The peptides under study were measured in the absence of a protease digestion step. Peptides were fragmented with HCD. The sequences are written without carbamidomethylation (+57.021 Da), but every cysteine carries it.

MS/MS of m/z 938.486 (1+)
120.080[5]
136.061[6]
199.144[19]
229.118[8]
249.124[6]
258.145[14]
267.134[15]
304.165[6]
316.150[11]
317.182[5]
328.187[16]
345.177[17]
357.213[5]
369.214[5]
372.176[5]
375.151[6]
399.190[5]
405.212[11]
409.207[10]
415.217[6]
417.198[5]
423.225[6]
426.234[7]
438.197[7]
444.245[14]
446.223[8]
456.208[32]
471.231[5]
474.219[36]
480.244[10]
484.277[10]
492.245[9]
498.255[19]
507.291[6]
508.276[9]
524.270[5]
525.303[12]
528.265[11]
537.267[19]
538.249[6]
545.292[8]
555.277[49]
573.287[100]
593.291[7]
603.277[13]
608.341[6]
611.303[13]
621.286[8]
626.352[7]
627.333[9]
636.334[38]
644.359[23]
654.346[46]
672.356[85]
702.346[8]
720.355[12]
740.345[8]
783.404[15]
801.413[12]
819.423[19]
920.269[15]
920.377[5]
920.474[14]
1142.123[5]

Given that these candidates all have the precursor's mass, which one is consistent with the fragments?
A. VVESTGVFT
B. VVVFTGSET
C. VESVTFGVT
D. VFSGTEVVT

VVESTGVFT, choice A.

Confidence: 0.99
Fragment ions:
m/z 120.080: imm F
m/z 199.144: b2
m/z 229.118: int. VE
m/z 249.124: y2-18
m/z 258.145: int. TGV
m/z 267.134: y2
m/z 304.165: int. GVF
m/z 316.150: int. VES
m/z 328.187: b3
m/z 345.177: int. STGV
m/z 375.151: int. ESTG
m/z 405.212: y4-18
m/z 415.217: b4
m/z 417.198: int. VEST
m/z 423.225: y4
m/z 498.255: b5-18
m/z 524.270: y5
m/z 545.292: a6
m/z 555.277: b6-18
m/z 573.287: b6
m/z 593.291: y6-18
m/z 611.303: y6
m/z 644.359: a7
m/z 654.346: b7-18
m/z 672.356: b7
m/z 740.345: y7
m/z 801.413: b8-18
m/z 819.423: b8
m/z 920.474: p-18